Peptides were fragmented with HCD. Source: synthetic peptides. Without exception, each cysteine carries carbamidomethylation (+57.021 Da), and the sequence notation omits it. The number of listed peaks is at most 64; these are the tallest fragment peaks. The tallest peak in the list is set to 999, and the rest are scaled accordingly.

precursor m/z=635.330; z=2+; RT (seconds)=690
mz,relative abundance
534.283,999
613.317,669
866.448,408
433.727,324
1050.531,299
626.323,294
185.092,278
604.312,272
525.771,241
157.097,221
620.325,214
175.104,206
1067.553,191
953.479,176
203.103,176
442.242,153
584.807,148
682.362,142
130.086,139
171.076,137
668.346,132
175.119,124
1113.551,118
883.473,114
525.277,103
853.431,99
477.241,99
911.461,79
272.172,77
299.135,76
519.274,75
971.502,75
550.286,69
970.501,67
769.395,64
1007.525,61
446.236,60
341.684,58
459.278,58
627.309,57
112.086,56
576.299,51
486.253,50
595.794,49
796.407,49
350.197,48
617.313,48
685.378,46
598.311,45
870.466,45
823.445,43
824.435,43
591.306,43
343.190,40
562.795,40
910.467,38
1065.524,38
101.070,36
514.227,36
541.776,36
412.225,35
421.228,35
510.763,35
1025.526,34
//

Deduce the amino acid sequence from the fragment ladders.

The precursor sits at m/z 635.330 with charge 2+, so the neutral mass is 1268.645 Da.

With water plus a proton (19.018) as the starting point, the y ladder from the C-terminus reads:
y1 175.119: +156.101 = R
y2 272.172: +97.053 = P
y4 446.236: +174.064 = maybe S + S
y? 883.473: +437.237 = residues left unassigned
y? 970.501: +87.028 = S
y? 1067.553: +97.052 = P
MH+ minus the last y ion: 202.10 = maybe T + T

Starting from a proton (1.007), the b series reads from the N-terminus:
b2 203.103: +202.096 = a gap, perhaps A + M, or T + T
b? 911.461: +708.358 = residues left unassigned
Between the last b ion and the whole peptide (MH+ - H2O): 340.18 = residues left unassigned

The complement of y 446.236 lies 87.04 from b 911.461: S
The complement of y 272.172 lies 87.03 from b 911.461: S

From these steps alone: (202.096 Da)PS(437.237 Da)SSPR.

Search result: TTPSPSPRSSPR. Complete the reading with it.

202.096 = TT (calculated 202.095)
437.237 = PSPR (calculated 437.239)
Calculated mass 1268.647 Da; observed 1268.645 Da.

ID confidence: secure, 99%
Annotation:
y1: 175.119
y2: 272.172
y4: 446.236
y6^2: 350.197
y8: 883.473
y8^2: 442.242
y9: 970.501
y10: 1067.553
y10^2: 534.283
y11^2: 584.807
b2: 203.103
b9: 911.461
y6-NH3: 682.362
y6-NH3^2: 341.684
y7-NH3: 769.395
y8-NH3: 866.448
y8-NH3^2: 433.727
y9-NH3: 953.479
y9-NH3^2: 477.241
y10-NH3: 1050.531
y10-H2O^2: 525.277
y10-NH3^2: 525.771
y11-NH3^2: 576.299
b2-H2O: 185.092
precursor-H2O^2: 626.323
Imm-R-NH3: 112.086
y9 isotope: 971.502